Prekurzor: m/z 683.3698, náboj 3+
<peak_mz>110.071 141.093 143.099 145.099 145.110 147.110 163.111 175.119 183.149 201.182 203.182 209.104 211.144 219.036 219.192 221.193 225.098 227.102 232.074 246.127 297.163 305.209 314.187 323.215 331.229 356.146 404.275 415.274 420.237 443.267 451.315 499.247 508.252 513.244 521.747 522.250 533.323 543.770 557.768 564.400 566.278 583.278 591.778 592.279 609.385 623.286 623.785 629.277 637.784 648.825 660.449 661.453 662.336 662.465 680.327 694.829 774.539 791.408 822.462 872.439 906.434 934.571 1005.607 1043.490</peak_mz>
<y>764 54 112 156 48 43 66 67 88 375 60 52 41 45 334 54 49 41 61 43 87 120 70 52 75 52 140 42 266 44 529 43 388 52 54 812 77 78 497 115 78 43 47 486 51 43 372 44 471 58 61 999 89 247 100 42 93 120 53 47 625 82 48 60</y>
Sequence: [iTRAQ8plex]-DLEEDHAC[Carbamidomethyl]IPLK[iTRAQ8plex] [99%]
PTMs: an iTRAQ 8-plex tag on the N-terminus, carbamidomethylation on C8 and an iTRAQ 8-plex tag on K12
Molecular formula: C75[13C]14H146N22[15N]2O28S
Precursor mass error: +0.3 ppm
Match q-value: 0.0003
Measured neutral mass: 2047.088 Da
Ions assigned:
y3	661.453
b6++	522.250
Imm-H	110.071
b5	906.434
y1	451.315
b7++	557.768
b8++	637.784
b1	420.237
b4	791.408
whole tag	305.209
y2	564.400
y4	774.539
internal IP-CO	183.149
y5	934.571
b2	533.323
y3++	331.229
internal AC[Carbamidomethyl]	232.074
b6	1043.490
b6-H2O++	513.244
internal HA	209.104
y6	1005.607
internal IP	211.144

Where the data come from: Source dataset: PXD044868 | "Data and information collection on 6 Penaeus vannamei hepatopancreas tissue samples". This one is from Penaeus vannamei. Sample conditions: material: hepatopancreas; treatment: white spot syndrome virus infection; time: 12 h post infection. Protease for the digest: trypsin. Analysis was carried out on Q Exactive HF.